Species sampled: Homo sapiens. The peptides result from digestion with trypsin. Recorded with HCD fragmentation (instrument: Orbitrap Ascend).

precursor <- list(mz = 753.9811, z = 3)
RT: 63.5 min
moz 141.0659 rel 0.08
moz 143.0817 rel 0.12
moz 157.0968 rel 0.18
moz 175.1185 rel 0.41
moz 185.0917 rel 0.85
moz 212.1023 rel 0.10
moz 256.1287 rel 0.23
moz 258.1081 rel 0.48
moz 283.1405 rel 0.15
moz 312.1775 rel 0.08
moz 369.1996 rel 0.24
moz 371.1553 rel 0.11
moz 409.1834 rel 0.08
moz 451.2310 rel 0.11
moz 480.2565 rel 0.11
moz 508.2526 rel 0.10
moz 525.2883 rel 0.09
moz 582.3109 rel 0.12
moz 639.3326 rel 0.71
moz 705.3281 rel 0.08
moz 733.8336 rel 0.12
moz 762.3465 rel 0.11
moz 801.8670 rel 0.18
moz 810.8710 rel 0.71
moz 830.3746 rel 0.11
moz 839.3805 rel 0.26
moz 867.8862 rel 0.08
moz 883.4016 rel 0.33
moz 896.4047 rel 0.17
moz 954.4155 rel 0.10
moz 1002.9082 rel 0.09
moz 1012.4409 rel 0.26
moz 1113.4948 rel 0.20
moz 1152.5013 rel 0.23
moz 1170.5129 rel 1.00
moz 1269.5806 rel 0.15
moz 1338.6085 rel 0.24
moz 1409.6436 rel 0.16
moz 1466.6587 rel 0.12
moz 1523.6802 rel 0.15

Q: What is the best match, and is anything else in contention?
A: [Acetyl]-AAADGGGPGGAS[Phospho]VGTEEDGGGVGHR, probability 0.99

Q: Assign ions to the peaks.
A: internal-AA = 143.0817 | a2 = 157.0968 | y1 = 175.1185 | b2 = 185.0917 | internal-GGP = 212.1023 | b3 = 256.1287 | internal-AAD = 258.1081 | internal-PGGA = 283.1405 | y2 = 312.1775 | y3 = 369.1996 | b4 = 371.1553 | y5 = 525.2883 | y6 = 582.3109 | y7 = 639.3326 | y15-H3PO4^2+ = 705.3281 | y16-H3PO4^2+ = 733.8336 | y17-H3PO4^2+ = 762.3465 | y18-H3PO4^2+ = 810.8710 | y19-H3PO4^2+ = 839.3805 | y20-H3PO4^2+ = 867.8862 | y9 = 883.4016 | y21-H3PO4^2+ = 896.4047 | y22^2+ = 1002.9082 | y10 = 1012.4409 | y11 = 1113.4948 | y12-H2O = 1152.5013 | y12 = 1170.5129 | y13 = 1269.5806 | y14-H3PO4 = 1338.6085 | y15-H3PO4 = 1409.6436 | y16-H3PO4 = 1466.6587 | y17-H3PO4 = 1523.6802

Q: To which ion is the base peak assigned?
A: m/z 1170.5129 corresponds to y12, i.e. the last 12 residues (GTEEDGGGVGHR), charge 1+.

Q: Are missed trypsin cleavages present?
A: Zero missed sites.

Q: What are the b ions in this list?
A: b2, b3 and b4.

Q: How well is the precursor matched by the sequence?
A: Calculated m/z 753.9803 implies an error of +1.1 ppm.